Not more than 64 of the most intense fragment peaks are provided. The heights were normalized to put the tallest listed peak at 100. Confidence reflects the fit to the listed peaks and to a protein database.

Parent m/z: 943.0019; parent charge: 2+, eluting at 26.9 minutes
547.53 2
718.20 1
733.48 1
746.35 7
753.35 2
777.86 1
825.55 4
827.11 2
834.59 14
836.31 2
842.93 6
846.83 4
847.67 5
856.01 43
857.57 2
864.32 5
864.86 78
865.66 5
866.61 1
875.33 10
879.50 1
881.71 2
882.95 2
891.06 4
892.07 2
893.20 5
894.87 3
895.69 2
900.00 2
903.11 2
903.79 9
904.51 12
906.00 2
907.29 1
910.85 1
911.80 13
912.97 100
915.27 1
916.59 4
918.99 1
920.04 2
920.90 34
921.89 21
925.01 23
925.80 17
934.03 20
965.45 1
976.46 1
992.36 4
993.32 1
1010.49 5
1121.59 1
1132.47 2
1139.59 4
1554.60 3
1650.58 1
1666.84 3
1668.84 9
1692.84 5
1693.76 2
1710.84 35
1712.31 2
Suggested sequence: (tmt)-TAQSEETRVWHRR
ID confidence: 99%
Modified residues: a TMT 6/10/11-plex tag on the N-terminus | Theoretical neutral mass: 1883.9917 Da | Precursor error: -1.3 ppm | Intensity explained: 24% | Bonds covered: 5 of 12 | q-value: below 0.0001 | Source protein: Calcium/calmodulin-dependent protein kinase type II subunit alpha (Camk2a, P11798) | Residues: 446-458 | Measured neutral mass: 1883.989 Da | Order taken from the database: T1-E5, V9-R12
Peak labels:
  746.35 b5
  753.35 y5
  856.01 b12^2+
  875.33 b6
  934.03 precursor-H2O^2+
  976.46 b7
  1010.49 y7
  1132.47 b8
  1139.59 y8
  1692.84 b12-H2O
  1710.84 b12

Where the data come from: Source species: Mus musculus. Sample conditions: strain: C57BL/6J background; material: hippocampus; time: postnatal day 20; extract: total proteome (phospho-enrichment flow-through), high-pH reversed-phase fraction; tmt mix: 5 control and 5 Ndr1/2 double knockout hippocampi; fraction: high-pH fraction 4. Protease used: trypsin. Instrument: Orbitrap Eclipse (fragmentation by CID). Low-resolution MS/MS; allow 0.5 m/z on fragment masses.